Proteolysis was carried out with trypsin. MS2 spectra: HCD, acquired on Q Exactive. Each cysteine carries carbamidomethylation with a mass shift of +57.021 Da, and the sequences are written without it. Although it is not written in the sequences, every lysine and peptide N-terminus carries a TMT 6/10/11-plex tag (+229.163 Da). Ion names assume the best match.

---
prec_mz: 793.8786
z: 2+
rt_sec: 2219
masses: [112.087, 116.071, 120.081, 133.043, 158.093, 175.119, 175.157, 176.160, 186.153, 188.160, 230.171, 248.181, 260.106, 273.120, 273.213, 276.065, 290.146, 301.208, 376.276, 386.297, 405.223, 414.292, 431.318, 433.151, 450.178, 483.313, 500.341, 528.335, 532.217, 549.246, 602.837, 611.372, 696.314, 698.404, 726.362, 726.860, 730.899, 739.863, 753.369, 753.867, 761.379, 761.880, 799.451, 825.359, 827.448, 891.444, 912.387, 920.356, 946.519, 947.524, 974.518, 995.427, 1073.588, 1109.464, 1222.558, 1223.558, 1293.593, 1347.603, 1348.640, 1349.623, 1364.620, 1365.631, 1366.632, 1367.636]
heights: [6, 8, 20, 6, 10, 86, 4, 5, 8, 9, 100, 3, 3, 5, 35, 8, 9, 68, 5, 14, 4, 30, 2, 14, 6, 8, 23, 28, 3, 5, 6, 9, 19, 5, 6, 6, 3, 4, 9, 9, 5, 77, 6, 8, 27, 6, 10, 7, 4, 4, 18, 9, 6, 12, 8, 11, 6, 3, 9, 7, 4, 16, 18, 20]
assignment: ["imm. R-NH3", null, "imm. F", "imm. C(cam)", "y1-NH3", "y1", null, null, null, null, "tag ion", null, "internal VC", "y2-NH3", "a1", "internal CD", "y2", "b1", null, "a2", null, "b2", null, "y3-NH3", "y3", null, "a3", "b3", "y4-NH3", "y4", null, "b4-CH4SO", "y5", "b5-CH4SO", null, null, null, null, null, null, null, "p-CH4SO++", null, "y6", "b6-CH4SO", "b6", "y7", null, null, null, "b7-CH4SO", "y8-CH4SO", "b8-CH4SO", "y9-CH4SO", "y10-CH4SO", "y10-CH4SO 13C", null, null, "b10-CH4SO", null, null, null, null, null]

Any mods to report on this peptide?
Yes, the peptide carries oxidation on M4.

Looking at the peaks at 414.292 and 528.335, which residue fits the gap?
Spacing 114.043 -> asparagine (N), residue mass 114.043.

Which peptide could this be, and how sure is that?
ALNM[Oxidation]SEFVCDR (99%)

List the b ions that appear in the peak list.
b1, b2, b3 and b6.